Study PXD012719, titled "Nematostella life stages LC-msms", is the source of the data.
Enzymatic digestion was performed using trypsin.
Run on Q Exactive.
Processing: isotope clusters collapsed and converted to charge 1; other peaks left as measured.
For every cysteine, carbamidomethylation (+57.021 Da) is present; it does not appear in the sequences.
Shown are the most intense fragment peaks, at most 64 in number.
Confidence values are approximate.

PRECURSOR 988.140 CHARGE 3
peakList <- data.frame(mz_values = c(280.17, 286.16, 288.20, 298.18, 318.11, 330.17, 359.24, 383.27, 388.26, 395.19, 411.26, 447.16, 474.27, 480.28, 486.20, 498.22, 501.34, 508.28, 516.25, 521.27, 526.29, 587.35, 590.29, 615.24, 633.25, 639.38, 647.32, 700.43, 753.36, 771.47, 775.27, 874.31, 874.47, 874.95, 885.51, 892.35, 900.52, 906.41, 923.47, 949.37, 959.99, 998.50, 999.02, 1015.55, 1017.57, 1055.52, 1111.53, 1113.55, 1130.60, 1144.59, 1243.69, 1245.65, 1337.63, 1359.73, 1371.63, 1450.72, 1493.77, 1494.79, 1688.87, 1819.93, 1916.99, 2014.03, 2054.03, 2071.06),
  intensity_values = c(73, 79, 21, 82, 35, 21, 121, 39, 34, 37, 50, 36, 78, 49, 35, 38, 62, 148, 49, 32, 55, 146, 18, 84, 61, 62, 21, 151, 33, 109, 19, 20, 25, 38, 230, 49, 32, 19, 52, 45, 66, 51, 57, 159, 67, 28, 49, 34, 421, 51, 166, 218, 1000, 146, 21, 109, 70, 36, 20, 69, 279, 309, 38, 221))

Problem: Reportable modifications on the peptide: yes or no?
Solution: No, there is none to report.

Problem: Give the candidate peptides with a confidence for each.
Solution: {"MADESVCVGPPPTGASYLNMNAILDAIR": "99%"}

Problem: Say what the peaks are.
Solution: y10 = 1130.60, y19 = 2014.03, y18 = 1916.99, y8 = 885.51, y20 = 2071.06, y11 = 1243.69, y6 = 700.43, y5 = 587.35, y3 = 359.24, y7 = 771.47, b6-H2O = 615.24, y4 = 474.27, y13 = 1493.77, y17 = 1819.93, b6 = 633.25, y19-NH3²⁺ = 999.02, b8 = 892.35, b9 = 949.37, y20-NH3 = 2054.03, b4 = 447.16, b3 = 318.11, PPPTGA internal = 521.27, y2 = 288.20, b7-H2O = 775.27

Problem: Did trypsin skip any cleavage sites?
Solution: No.

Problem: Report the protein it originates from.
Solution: Propionyl-CoA carboxylase alpha chain, mitochondrial (NEMVEDRAFT_v1g171935, A7SLP5), residues 91 to 118.

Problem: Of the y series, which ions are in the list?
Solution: y2, y3, y4, y5, y6, y7, y8, y10, y11, y13, y17, y18, y19 and y20.

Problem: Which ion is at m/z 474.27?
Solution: At m/z 474.27: y4, corresponding to the last 4 residues (DAIR), charge 1+.